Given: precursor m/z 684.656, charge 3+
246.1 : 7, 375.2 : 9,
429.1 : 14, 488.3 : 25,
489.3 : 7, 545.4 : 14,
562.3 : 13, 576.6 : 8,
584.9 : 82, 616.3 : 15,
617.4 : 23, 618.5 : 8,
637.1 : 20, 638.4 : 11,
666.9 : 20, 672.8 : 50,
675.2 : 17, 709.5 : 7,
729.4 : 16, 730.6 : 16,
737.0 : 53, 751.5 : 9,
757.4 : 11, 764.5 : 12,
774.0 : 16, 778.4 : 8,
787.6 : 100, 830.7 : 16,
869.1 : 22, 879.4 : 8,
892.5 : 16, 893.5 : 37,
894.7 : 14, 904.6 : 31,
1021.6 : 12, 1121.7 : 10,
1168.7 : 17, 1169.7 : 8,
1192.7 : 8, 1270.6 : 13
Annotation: y2 = 246.1, y3 = 375.2, y4 = 488.3, y5 = 617.4, y6 = 764.5, y7 = 893.5, y10(2+) = 637.1, y12(2+) = 737.0, y13(2+) = 787.6, y14(2+) = 869.1, y15(2+) = 904.6, b5-18 = 562.3, b11-18 = 1270.6, b12-18(2+) = 709.5, b13-18(2+) = 774.0, b14-18(2+) = 830.7, y4 M+1 = 489.3, y5 M+1 = 618.5, y7 M+1 = 894.7
Rank 1: EDAYTSIHIEEFELEAR - 0.99
Chemical formula: C90H134N22O33 | Bonds covered: 11 of 16 | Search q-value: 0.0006 | Neutral mass: 2050.946 Da | Residues whose order the peaks leave open: E1-D2, S6-I7, H8-E10, A16-R17

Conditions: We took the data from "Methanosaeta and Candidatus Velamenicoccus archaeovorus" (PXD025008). Sample details: run type: fraction series; organism: Methanosaeta and Candidatus Velamenicoccus archaeovorus (enrichment culture); material: cells; medium: methanogenic medium with limonene as carbon source; extract: 10 000 S pellet (10kS cells); fraction: gel slice 04. Protein digestion was performed with trypsin. The spectra come from LTQ Orbitrap Velos, and fragmentation was by CID. The fragment scans are low resolution (about ±0.5 m/z).